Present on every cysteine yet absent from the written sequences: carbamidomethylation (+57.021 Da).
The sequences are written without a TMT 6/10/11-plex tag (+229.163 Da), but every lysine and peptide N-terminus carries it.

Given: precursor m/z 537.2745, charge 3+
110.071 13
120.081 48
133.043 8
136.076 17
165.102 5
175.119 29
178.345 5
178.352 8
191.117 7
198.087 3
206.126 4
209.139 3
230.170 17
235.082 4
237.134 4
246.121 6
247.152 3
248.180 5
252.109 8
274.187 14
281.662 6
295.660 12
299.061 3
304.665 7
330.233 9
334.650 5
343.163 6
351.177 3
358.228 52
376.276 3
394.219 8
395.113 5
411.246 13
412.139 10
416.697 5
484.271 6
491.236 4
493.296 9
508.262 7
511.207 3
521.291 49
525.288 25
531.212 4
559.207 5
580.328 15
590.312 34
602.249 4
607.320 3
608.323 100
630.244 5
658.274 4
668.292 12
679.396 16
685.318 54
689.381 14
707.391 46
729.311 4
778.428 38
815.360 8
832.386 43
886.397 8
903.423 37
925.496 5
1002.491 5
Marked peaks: {"y1 +R": 175.119, "y2 +V": 274.187, "y3 +H": 411.246, "y3++": 206.126, "y4 +N": 525.288, "y5 +C": 685.318, "y5++": 343.163, "y6 +F": 832.386, "y6++": 416.697, "y7 +A": 903.423, "y8 +V": 1002.491, "b1 +Q": 358.228, "b2 +Y": 521.291, "b3 +S": 608.323, "b4 +V": 707.391, "b5 +A": 778.428, "b6 +F": 925.496, "y3-NH3": 394.219, "y4-NH3": 508.262, "y5-NH3": 668.292, "y5-NH3++": 334.650, "y6-NH3": 815.360, "y7-NH3": 886.397, "b3-H2O": 590.312, "b4-H2O": 689.381, "a1": 330.233, "a2": 493.296, "a3": 580.328, "a4": 679.396, "internal HV-CO": 209.139, "internal HV": 237.134, "internal NH": 252.109, "internal NHV": 351.177, "internal CNH": 412.139, "internal CNHV": 511.207, "internal FCNH": 559.207, "immonium H": 110.071, "immonium F": 120.081, "immonium C(cam)": 133.043, "immonium Y": 136.076, "whole tag": 230.170}
Best hit: QYSVAFCNHVR, 0.99
Mods: only the fixed ones | Formula: C68[13C]4H109N20[15N]O19S | Theoretical neutral mass: 1608.8034 Da | Precursor mass error: -1.1 ppm | Intensity explained: 88% | Residues whose order the peaks leave open: none

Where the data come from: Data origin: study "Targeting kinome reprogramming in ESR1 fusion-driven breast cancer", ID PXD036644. The study covers Homo sapiens and Mus musculus. Sample details: material: patient-derived xenograft tumor; clinical group: ER-positive breast cancer; fraction: 04. The digesting enzyme was trypsin. The instrument in this experiment was LTQ Orbitrap; ions were fragmented by HCD.